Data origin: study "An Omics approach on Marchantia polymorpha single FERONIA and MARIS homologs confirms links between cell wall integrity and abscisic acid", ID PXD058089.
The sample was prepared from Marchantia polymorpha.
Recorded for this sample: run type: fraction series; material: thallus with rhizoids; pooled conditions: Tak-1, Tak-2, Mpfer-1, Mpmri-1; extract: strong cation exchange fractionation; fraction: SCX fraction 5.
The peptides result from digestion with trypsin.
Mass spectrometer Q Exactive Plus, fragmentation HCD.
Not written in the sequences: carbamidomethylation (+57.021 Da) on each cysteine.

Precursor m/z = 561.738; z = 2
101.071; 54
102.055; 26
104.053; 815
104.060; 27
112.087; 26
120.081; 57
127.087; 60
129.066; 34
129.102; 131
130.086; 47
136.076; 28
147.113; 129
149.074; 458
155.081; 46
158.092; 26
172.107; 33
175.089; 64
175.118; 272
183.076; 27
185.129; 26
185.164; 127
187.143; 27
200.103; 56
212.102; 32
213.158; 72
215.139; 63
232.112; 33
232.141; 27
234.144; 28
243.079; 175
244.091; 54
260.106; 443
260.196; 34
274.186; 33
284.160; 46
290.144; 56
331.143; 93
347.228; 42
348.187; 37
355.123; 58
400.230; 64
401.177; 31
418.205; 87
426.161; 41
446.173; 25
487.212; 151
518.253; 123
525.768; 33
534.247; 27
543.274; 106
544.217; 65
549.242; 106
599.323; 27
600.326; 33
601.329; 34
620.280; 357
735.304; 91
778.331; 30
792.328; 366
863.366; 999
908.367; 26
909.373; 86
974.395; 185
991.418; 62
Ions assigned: y8+ = 863.366, Imm-M = 104.053, b2+ = 260.106, y7+ = 792.328, y5+ = 620.280, y1+ = 175.118, y9-NH3+ = 974.395, b2-NH3+ = 243.079, y9-H2O++ = 487.212, y4+ = 549.242, b3+ = 331.143, y6+ = 735.304, y3+ = 418.205, y9+ = 991.418, internal-QA = 200.103, y2+ = 290.144, Imm-Q = 101.071, internal-QD = 244.091, internal-AG = 129.066, internal-QA-CO = 172.107, a2+ = 232.112, y3-NH3+ = 401.177, Imm-R-NH3 = 112.087, y1-NH3+ = 158.092
Best candidate: MQAGDAMQDR
Chance of being right: 99%
Modifications: none; Formula: C42H71N15O17S2; Calculated monoisotopic mass: 1121.4594 Da; Share of listed intensity explained: 65%; Bond coverage: 9 of 9; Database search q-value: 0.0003; Residues the ladder does not order: none